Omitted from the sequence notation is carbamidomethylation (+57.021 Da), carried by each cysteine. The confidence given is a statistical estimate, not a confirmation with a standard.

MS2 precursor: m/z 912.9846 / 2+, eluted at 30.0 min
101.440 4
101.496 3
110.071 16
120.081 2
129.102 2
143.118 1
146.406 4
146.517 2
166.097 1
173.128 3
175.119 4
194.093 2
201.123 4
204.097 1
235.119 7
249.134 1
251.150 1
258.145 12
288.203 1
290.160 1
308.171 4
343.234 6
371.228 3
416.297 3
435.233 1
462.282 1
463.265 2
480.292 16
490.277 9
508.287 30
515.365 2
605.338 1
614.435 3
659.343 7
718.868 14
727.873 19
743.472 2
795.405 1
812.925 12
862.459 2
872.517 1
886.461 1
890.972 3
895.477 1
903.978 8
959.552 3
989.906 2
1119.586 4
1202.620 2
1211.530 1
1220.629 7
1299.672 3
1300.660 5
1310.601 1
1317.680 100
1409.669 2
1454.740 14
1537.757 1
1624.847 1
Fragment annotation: 175.119 y1 +R | 288.203 y2 +L | 416.297 y3 +K | 515.365 y4 +V | 614.435 y5 +V | 743.472 y6 +E | 872.517 y7 +E | 959.552 y8 +S | 1119.586 y9 +C | 1220.629 y10 +T | 1317.680 y11 +P | 659.343 y11++ | 1454.740 y12 +H | 727.873 y12++ | 1624.847 y14 +GI | 812.925 y14++ | 862.459 y15++ +V | 201.123 b2 +TV | 258.145 b3 +G | 371.228 b4 +I | 508.287 b5 +H | 605.338 b6 +P | 1211.530 b11 | 1310.601 b12 +V | 1409.669 b13 +V | 1537.757 b14 +K | 1202.620 y10-H2O | 1299.672 y11-H2O | 1300.660 y11-NH3 | 718.868 y12-H2O++ | 490.277 b5-H2O | 173.128 a2 | 343.234 a4 | 480.292 a5 | 903.978 precursor-H2O++ | 235.119 HP internal | 251.150 IH internal | 308.171 GIH internal | 110.071 H immonium
Best match: TVGIHPTCSEEVVKLR
Confidence: confident
Monoisotopic mass: 1823.9564 Da
Precursor mass error: -0.9 ppm
Share of listed intensity explained: 90%
Backbone bonds with an ion: 15 of 15
Protein match: Thioredoxin reductase 2, mitochondrial (TXNRD2, Q9NNW7)
Location: 493-508
Organism: Homo sapiens
Order not fixed by the main ion series: none

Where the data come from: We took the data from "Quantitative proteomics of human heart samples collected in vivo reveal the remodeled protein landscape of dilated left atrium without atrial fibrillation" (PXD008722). Species of origin: Homo sapiens. Sample details: material: right atrium biopsy; clinical group: mitral valve regurgitation; fraction: 1. Enzymatic digestion was performed using trypsin. Instrument used: Q Exactive. Fragmentation used: HCD.